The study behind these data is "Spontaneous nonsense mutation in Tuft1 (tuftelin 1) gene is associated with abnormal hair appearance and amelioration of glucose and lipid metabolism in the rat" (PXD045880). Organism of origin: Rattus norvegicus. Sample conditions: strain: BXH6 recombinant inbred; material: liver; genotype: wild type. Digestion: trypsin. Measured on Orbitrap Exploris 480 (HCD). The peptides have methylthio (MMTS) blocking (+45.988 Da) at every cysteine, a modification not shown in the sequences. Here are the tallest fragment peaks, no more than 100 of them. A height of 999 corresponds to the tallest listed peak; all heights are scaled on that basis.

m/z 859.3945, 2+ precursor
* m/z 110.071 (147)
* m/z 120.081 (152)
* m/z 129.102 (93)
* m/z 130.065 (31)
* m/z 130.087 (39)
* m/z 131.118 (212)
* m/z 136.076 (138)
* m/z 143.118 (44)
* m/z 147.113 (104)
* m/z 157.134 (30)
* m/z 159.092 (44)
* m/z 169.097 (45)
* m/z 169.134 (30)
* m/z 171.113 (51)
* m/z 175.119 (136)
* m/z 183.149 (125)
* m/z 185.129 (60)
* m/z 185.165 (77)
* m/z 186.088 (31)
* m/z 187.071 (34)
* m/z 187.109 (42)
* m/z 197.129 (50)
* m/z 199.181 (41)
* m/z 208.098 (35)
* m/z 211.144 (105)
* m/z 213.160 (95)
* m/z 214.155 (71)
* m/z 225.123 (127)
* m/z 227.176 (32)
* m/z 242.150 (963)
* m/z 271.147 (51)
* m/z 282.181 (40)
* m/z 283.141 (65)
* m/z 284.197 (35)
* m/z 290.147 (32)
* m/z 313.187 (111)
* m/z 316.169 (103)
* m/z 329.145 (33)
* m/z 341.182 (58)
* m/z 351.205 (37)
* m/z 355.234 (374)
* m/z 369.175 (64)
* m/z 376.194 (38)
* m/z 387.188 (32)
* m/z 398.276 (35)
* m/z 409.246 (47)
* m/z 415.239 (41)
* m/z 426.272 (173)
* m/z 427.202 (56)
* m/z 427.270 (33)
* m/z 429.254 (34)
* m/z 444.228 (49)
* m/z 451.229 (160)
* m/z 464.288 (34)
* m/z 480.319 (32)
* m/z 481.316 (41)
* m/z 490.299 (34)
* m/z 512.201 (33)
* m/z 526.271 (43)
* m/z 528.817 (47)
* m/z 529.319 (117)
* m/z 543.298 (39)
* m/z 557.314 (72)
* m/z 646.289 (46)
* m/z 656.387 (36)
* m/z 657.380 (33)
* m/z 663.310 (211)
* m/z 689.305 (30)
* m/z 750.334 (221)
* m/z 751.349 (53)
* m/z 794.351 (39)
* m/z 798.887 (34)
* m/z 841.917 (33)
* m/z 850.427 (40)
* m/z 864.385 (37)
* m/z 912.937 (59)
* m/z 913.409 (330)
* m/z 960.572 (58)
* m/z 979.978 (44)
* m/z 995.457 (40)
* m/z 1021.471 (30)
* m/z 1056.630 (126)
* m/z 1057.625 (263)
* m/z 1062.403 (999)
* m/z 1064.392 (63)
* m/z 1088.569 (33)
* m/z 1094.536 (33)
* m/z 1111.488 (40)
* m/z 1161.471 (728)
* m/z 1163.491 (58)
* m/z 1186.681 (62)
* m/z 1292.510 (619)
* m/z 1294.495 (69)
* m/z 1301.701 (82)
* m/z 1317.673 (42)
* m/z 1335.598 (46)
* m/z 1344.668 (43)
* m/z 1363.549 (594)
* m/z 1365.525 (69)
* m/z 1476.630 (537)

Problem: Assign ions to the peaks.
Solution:
- imm(F), 120.081
- imm(Y), 136.076
- LA-CO internal, 157.134
- y1, 175.119
- LA internal, 185.129
- a2, 214.155
- b2-NH3, 225.123
- b2, 242.150
- QLA internal, 313.187
- LAM internal, 316.169
- b3, 355.234
- a4, 398.276
- b4-NH3, 409.246
- LAMV internal, 415.239
- b4, 426.272
- QLAM internal, 444.228
- y3, 451.229
- a5, 529.319
- b5, 557.314
- y5-NH3, 646.289
- b6, 656.387
- y5, 663.310
- y7, 913.409
- y8, 1062.403
- y9, 1161.471
- y10, 1292.510
- y11, 1363.549
- y12, 1476.630

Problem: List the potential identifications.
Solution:
  LQLAMVCYSPDFER: confident

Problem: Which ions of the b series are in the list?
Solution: b2, b3, b4, b5 and b6.

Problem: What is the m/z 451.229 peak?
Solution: For m/z 451.229, the assignment is y3: the last 3 residues (FER), charge 1+.

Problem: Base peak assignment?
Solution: That's y8 at m/z 1062.403, in other words the last 8 residues (CYSPDFER), charge 1+.

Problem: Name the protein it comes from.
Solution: Glutathione S-transferase Mu 2 (Gstm2, P08010), residues 109 to 122; it is shared, with other genes numbering 1.